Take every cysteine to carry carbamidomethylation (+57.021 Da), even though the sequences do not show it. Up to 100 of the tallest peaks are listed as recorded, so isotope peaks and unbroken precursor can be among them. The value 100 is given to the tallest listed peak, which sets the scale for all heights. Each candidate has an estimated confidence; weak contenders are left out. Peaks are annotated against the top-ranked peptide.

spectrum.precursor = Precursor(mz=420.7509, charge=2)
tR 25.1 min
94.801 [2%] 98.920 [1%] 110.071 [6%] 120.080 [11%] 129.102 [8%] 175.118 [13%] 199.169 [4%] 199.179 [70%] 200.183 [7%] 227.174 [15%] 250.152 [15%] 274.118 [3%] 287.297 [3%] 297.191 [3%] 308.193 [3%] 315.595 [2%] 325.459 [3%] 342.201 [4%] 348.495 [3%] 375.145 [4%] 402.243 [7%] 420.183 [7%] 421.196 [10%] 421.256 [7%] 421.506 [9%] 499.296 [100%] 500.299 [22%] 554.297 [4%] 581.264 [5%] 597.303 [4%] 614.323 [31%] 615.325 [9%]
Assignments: [(175.12, "y(1)+"), (199.18, "a(2)+"), (200.18, "a(2)+ isotope"), (227.17, "b(2)+"), (250.15, "y(5)++"), (342.20, "b(3)+"), (402.24, "y(4)+"), (499.30, "y(5)+"), (500.30, "y(5)+ isotope"), (614.32, "y(6)+"), (615.33, "y(6)+ isotope")]
Top hit: LIDPAGVR
Conf.: good, 95%
Calculated monoisotopic mass: 839.4865 Da
Bonds covered: 4 of 7
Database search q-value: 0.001
From protein: Triacylglyceride transporter MSMEG_3069/MSMEI_2992 (mfs, A0QWU7)
Protein positions: 259-266
Measured neutral mass: 839.487 Da
Residues the ladder does not order: A5-V7

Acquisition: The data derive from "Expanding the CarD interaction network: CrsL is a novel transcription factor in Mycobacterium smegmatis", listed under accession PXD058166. The sample comes from Mycolicibacterium smegmatis. Sample conditions: material: cells; genotype: ApeB-FLAG; treatment: anhydrotetracycline induction; dose: 10 ng/mL anhydrotetracycline; time: stationary phase (24 h); medium: Middlebrook 7H9 with 0.2% glycerol and 0.05% Tween 80; extract: anti-FLAG immunoprecipitation eluate. Enzymatic digestion was performed using trypsin. Fragmentation by HCD; spectra measured on Orbitrap Fusion Lumos.